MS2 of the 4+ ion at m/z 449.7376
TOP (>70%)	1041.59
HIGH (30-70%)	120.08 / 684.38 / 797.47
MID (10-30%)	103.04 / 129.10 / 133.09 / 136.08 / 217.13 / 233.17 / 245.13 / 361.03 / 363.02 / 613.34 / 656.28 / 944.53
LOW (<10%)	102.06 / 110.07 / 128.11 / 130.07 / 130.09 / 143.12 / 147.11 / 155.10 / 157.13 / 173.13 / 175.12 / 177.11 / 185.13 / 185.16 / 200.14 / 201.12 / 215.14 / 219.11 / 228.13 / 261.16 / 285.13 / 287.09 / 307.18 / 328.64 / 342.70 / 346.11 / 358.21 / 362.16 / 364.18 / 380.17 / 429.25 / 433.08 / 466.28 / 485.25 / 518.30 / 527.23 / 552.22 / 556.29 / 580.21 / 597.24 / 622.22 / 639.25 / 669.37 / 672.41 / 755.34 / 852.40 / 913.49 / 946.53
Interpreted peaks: 147.11: y1 | 466.28: y3 | 613.34: y4 | 307.18: y4²⁺ | 684.38: y5 | 342.70: y5²⁺ | 797.47: y6 | 944.53: y7 | 1041.59: y8 | 380.17: b3 | 527.23: b4 | 656.28: b5 | 328.64: b5²⁺ | 755.34: b6 | 852.40: b7 | 129.10: y1-H2O | 130.09: y1-NH3 | 362.16: b3-H2O | 639.25: b5-NH3 | 157.13: int(IA-CO) | 185.13: int(IA) | 217.13: int(PF-CO) | 219.11: int(AF) | 233.17: int(FI-CO) | 245.13: int(PF) | 261.16: int(FI) | 285.13: int(HF) | 358.21: int(PFI) | 429.25: int(PFIA) | 102.06: immonium E | 110.07: immonium H | 120.08: immonium F | 136.08: immonium Y
Sequence: NQHFEVPFIAFYRK
Match confidence: very high
Could also be: none found
Chemical formula: C87H122N22O20; Calculated monoisotopic mass: 1794.9206 Da; Error: +0.4 ppm; Share of listed intensity explained: 74%; Bonds covered: 10 of 13; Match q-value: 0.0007; Protein: Transcription elongation factor SPT6 (SUPT6H, A0A8V1AIS5); Location: 367-380; Taxon: Gallus gallus

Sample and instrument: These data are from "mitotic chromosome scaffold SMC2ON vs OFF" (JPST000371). Organism(s): Gallus gallus. Cleavage enzyme: trypsin. Instrument used: LTQ Orbitrap Velos.